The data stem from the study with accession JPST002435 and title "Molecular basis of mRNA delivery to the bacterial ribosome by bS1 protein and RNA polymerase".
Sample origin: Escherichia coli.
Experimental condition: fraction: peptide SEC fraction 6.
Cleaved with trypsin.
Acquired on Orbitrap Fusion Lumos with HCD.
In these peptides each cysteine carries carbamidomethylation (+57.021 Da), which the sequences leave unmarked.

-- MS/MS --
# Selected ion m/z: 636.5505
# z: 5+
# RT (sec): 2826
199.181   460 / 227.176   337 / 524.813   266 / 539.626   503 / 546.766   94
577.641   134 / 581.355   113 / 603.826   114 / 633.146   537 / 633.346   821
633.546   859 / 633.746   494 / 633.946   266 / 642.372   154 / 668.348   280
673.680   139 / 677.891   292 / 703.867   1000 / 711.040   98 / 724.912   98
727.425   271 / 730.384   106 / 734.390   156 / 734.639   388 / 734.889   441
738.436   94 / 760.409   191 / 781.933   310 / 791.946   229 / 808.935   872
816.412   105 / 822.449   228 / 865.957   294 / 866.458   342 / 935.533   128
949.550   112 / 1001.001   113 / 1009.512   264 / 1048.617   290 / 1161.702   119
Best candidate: LLAITHVSNVLGTENPLAEMITLAHQHGAK
Estimated confidence: 0.90
Mods: none
Error: +6.1 ppm
Share of listed intensity explained: 74%
Cleavages seen: 10 of 29
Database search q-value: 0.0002
Measured neutral mass: 3177.716 Da
Order not fixed by the main ion series: A3-N9, G12-E14, M20-K30
Assignments: y11(2+) (603.826) | y12(2+) (668.348) | y13(2+) (703.867) | y14(2+) (760.409) | y15(2+) (808.935) | y15(3+) (539.626) | y16(2+) (865.957) | y16(3+) (577.641) | y19(2+) (1009.512) | y20(3+) (711.040) | b2 (227.176) | b9 (949.550) | b10 (1048.617) | b10(2+) (524.813) | b11 (1161.702) | b11(2+) (581.355) | b14(2+) (724.912) | b15(2+) (781.933) | y19-NH3(2+) (1001.001) | a2 (199.181) | precursor-NH3(5+) (633.146) | precursor-NH3(5+) iso1 (633.346) | precursor-NH3(5+) iso2 (633.546) | precursor-NH3(5+) iso3 (633.746) | y16(2+) iso1 (866.458)